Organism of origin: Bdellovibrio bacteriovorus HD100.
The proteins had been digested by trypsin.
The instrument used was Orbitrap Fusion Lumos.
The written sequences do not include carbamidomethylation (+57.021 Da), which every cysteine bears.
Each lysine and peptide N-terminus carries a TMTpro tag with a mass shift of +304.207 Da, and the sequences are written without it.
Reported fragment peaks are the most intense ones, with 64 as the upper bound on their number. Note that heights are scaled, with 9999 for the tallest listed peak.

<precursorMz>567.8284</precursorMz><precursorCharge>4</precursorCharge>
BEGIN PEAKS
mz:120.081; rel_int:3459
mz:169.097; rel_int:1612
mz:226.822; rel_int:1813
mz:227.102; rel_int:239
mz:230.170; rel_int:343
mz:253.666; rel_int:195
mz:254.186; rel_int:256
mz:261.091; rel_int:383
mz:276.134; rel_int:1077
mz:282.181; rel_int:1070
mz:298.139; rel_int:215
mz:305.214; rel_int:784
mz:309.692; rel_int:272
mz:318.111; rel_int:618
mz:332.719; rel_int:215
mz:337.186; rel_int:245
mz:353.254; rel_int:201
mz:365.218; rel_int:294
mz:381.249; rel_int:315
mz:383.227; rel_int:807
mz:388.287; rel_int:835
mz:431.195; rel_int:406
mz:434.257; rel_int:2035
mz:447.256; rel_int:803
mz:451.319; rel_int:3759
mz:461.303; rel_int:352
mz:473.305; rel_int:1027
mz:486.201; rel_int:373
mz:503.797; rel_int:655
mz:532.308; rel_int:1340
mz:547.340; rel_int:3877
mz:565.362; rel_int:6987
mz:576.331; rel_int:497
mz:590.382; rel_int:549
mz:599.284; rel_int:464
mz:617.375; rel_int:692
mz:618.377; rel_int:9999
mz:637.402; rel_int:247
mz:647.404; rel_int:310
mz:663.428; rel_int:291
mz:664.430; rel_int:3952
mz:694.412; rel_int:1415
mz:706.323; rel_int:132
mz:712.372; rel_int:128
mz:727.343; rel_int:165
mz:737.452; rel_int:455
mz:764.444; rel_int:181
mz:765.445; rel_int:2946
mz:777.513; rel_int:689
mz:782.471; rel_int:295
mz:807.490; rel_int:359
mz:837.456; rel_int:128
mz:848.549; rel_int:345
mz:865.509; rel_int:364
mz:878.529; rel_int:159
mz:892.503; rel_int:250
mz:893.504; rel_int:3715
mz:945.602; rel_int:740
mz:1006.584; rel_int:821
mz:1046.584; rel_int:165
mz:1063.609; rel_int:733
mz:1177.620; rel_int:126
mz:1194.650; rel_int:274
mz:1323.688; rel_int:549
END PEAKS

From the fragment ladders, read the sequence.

Precursor at m/z 567.8284 and 4+, hence neutral mass 2267.284 Da.

y series, reading in from the C-terminus, initial value water plus a proton (19.018):
y1 451.319: +432.301 = K(+304.21)
y2 565.362: +114.043 = N
y3 664.430: +99.068 = V
y4 777.513: +113.083 = L/I
y5 848.549: +71.036 = A
y6 945.602: +97.053 = P
From: last y ion; to: whole peptide (MH+); difference: 1322.69 = unidentified residues

b ions: N-terminus first, starting mass one proton (1.007):
b1 434.257: +433.250 = E with the terminal +304.21
b2 547.340: +113.083 = L/I
b3 618.377: +71.037 = A
b4 765.445: +147.068 = F
b5 893.504: +128.059 = Q
b6 1006.584: +113.080 = L/I
b7 1063.609: +57.025 = G
b8 1194.650: +131.041 = M
b9 1323.688: +129.038 = E

The match is ELAFQIGMEPAIVNK (calculated mass 2267.284 Da). The masses do not tell L from I, so that choice is not read from the ladders.

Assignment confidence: high, 99%
Marked peaks: {"618.38": "b3", "565.36": "y2", "664.43": "y3", "547.34": "b2", "451.32": "y1", "893.50": "b5", "120.08": "imm. F", "765.45": "b4", "434.26": "b1", "169.10": "int PA", "276.13": "int FQ", "282.18": "int PAI", "473.31": "y6++", "1006.58": "b6", "305.21": "cleaved tag", "945.60": "y6", "1063.61": "b7", "777.51": "y4", "318.11": "int GME", "590.38": "a3", "1323.69": "b9", "737.45": "a4", "431.20": "int IGME", "261.09": "int ME", "865.51": "a5", "848.55": "y5", "381.25": "int PAIV", "647.40": "y3-NH3", "1194.65": "b8", "227.10": "int EP", "298.14": "int EPA", "332.72": "y3++", "1046.58": "b7-NH3", "1177.62": "b8-NH3"}